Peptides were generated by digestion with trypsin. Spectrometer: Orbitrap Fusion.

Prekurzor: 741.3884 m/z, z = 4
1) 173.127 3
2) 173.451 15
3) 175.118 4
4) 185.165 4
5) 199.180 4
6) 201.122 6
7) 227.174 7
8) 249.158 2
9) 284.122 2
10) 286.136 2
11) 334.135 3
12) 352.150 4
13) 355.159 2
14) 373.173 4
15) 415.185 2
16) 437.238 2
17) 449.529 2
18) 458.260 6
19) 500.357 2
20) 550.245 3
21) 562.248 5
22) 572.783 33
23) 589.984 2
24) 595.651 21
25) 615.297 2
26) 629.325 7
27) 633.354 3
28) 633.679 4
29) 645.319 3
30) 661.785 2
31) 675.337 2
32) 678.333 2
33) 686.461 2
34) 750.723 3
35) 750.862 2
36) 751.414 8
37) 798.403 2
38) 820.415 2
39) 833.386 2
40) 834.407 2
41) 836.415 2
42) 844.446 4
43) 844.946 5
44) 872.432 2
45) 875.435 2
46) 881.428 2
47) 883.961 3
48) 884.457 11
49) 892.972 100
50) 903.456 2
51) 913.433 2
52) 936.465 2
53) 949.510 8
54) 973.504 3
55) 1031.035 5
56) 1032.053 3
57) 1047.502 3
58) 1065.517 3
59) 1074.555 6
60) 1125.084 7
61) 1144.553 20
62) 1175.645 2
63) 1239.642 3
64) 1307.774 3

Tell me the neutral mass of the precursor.
2961.524 Da, which is the difference m/z − 1.00728 multiplied by 4.

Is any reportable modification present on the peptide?
Yes, this peptide has deamidation on N3.

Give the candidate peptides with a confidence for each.
LSN(deam)GIEVTSYIPGEGHNLQEHSVVLIR (fairly confident, 95%)

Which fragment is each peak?
173.127 [a(2)] | 175.118 [y(1)] | 199.180 [internal LI-CO] | 201.122 [b(2)] | 227.174 [internal LI] | 284.122 [internal PGE] | 352.150 [internal TSY] | 355.159 [b(4)-H2O] | 373.173 [b(4)] | 500.357 [y(4)] | 595.651 [y(16)^3] | 615.297 [b(6)] | 633.354 [y(17)^3] | 686.461 [y(6)] | 751.414 [y(13)^2] | 798.403 [b(8)-NH3] | 844.446 [y(15)^2] | 844.946 [y(15)^2 isotope] | 883.961 [y(16)-H2O^2] | 884.457 [y(16)-NH3^2] | 892.972 [y(16)^2] | 949.510 [y(17)^2] | 1031.035 [y(18)^2] | 1047.502 [b(10)-H2O] | 1065.517 [b(10)] | 1074.555 [y(19)^2] | 1125.084 [y(20)^2]